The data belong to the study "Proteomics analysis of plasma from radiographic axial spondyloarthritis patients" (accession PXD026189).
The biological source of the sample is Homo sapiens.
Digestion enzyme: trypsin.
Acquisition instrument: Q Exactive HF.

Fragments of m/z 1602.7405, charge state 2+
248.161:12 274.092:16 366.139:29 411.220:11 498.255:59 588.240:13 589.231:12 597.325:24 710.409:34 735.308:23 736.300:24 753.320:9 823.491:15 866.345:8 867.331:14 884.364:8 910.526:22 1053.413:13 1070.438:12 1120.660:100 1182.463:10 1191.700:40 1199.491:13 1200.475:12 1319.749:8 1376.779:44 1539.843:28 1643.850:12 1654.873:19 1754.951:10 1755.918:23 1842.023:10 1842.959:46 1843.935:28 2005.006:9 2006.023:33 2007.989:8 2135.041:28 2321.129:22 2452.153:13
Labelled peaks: 248.16: y2; 411.22: y3; 498.26: y4; 597.33: y5; 710.41: y6; 823.49: y7; 910.53: y8; 1120.66: y10; 1191.70: y11; 1319.75: y12; 1376.78: y13; 1539.84: y14; 1654.87: y15; 1755.92: y16; 1842.96: y17; 2006.02: y18; 2135.04: y19; 2321.13: y20; 2452.15: y21; 753.32: b6; 884.36: b7; 1070.44: b8; 1199.49: b9; 588.24: b5-H2O; 589.23: b5-NH3; 735.31: b6-H2O; 736.30: b6-NH3; 866.35: b7-H2O; 867.33: b7-NH3; 1053.41: b8-NH3; 1182.46: b9-NH3
Ranked matches:
* EYANQFMWEYSTN[Deamidated]YGQAPLSLLVSYTK - confident
Mods: deamidation on N13
Calculated mass: 3203.4798 Da
Matched intensity: 85%
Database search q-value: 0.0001
Source protein: Vitamin D-binding protein (GC, P02774)
Protein's organism: Homo sapiens
Stretches of unproven order: E1-F6, P18-L19, T26-K27